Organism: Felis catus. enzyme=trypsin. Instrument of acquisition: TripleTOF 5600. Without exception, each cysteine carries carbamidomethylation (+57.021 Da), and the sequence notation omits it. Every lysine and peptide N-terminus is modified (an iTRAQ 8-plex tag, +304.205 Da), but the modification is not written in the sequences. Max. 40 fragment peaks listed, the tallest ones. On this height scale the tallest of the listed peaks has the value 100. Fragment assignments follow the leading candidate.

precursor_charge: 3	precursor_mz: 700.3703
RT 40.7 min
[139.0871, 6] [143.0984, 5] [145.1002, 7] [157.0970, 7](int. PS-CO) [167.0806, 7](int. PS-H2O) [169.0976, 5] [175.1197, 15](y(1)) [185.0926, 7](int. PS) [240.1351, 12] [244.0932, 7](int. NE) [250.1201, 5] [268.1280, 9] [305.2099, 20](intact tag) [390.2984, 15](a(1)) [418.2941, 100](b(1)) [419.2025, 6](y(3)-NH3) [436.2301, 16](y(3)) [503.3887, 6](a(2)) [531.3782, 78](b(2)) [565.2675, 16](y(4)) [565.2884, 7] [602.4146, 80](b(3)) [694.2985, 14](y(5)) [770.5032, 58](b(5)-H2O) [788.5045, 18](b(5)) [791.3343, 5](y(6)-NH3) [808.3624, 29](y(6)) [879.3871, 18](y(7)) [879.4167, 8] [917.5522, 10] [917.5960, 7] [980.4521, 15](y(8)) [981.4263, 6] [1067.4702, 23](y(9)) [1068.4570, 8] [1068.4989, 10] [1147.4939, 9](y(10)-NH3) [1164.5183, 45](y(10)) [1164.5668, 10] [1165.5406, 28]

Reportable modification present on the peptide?
No modifications to list.

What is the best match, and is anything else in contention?
IIAVSFPSTANEENFR, very strong, 99%

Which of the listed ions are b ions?
b1, b2, b3 and b5.